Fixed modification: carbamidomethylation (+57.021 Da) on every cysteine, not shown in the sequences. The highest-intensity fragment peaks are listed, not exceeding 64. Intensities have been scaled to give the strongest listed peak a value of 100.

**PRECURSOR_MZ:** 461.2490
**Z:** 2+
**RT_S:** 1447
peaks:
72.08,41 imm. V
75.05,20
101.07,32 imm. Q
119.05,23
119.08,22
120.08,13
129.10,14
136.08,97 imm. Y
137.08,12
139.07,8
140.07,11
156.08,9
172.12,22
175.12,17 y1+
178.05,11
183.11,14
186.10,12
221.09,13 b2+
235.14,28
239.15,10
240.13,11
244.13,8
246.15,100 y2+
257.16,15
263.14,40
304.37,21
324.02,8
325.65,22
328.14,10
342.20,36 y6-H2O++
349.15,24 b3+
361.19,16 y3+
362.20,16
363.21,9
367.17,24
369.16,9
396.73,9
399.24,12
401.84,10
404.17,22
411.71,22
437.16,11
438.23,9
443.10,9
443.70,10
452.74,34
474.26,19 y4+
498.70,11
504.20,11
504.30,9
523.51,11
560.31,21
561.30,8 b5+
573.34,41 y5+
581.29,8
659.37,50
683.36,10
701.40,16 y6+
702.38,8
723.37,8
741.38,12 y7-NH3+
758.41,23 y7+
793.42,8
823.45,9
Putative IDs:
1) YGQVIDAR - 90%
Calculated mass: 920.4716 Da; Precursor mass error: +12.9 ppm; Share of listed intensity explained: 40%; Bonds covered: 7 of 7; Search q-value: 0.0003; From protein: Glycine-rich RNA-binding protein 2 (L484_007114, W9RRE1); Residues: 66-73; Observed mass: 920.483 Da; Residues whose order the peaks leave open: none

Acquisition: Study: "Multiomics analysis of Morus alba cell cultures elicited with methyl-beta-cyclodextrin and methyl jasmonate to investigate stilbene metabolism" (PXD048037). The sample comes from Morus alba. The sample: material: suspension culture cells; extract: total protein, phenol extraction, tryptic digest. The peptides come from proteins digested with trypsin. Tandem mass spectra were obtained on 6550 iFunnel Q-TOF LC/MS by means of CID fragmentation.